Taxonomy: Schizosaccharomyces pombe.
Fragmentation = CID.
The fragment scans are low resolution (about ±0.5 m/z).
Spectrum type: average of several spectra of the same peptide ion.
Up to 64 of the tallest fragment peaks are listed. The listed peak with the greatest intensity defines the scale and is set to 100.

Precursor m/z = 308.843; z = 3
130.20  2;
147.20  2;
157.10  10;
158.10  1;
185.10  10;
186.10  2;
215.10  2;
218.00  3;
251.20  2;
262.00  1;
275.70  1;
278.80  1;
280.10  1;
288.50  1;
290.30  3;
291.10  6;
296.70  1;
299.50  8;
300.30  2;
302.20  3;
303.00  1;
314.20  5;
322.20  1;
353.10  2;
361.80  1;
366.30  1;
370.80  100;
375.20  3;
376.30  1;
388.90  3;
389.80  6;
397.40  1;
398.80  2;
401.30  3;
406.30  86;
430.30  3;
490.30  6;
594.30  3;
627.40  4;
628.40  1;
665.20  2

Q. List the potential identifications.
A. LAIHDLDK
Probability correct: 99%
Lower-ranked matches: none

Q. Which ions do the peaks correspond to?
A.
147.20  y(1)
157.10  a(2)
185.10  b(2)
314.20  y(5)^2+
370.80  y(6)^2+
375.20  y(3)
389.80  b(7)^2+
406.30  y(7)^2+
490.30  y(4)
627.40  y(5)
628.40  y(5) isotope

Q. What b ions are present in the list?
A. b2 and b7.

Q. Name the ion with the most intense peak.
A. m/z: 370.80 | Ion: y(6)^2+ | Description: the last 6 residues (IHDLDK), charge 2+

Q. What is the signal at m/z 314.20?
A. m/z 314.20 represents y(5)^2+, namely the last 5 residues (HDLDK), charge 2+.

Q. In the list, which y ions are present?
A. y1, y3, y4, y5, y6 and y7.